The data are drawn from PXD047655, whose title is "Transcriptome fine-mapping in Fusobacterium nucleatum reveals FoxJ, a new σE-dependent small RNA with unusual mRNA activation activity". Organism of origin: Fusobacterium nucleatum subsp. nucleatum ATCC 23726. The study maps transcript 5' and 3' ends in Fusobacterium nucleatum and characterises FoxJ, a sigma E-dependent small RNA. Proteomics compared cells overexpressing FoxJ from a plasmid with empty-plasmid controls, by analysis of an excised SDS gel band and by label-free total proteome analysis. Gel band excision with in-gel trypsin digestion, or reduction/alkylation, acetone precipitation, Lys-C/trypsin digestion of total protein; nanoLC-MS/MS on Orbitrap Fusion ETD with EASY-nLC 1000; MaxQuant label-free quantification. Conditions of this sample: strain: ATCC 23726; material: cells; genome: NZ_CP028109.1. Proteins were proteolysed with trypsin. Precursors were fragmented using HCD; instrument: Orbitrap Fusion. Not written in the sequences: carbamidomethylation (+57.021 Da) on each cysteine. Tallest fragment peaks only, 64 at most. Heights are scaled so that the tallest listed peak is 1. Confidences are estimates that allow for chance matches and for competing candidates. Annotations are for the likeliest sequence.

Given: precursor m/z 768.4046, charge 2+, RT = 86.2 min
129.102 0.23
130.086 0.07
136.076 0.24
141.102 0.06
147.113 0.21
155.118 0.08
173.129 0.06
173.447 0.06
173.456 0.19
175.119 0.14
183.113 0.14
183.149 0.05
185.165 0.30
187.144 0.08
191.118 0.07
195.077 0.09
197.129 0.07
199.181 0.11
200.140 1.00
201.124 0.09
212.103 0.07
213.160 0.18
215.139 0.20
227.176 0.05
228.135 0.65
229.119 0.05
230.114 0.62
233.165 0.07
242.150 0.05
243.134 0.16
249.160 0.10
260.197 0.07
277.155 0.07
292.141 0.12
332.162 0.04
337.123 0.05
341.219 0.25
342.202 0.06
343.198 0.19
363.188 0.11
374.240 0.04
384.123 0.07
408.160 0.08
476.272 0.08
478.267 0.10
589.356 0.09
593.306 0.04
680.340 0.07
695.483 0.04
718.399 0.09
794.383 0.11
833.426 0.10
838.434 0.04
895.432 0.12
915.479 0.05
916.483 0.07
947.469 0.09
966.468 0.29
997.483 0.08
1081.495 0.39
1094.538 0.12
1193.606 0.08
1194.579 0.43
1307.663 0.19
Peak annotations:
b2	230.114
y1-H2O	129.102
y1	147.113
b3	343.198
y9	1094.538
y3	363.188
y7	833.426
y6	718.399
y8	947.469
y5	589.356
y10	1193.606
y4	476.272
b2-H2O	212.103
y1-NH3	130.086
Putative IDs:
  TQIVFNN[Deamidated]ELLSEK (strong, 95%)
Mods: deamidation on N7 | Monoisotopic mass: 1534.7879 Da | Error: +4.4 ppm | Explained intensity: 23% | Protein: Aspartate--tRNA ligase (aspS, Q8RGJ4) | Location: 48-60 | Organism: Fusobacterium nucleatum | Measured neutral mass: 1534.795 Da | Order not fixed by the main ion series: T1-Q2, S11-E12
Apparently also in the isolation window: NIIIDATNSSSMLR (2+, m/z 767.90): y1 175.119, b2 228.135, b3 341.219, y5 593.306, y6 680.340, y7 794.383, y8 895.432, y9 966.468, y10 1081.495, y11 1194.579, y12 1307.663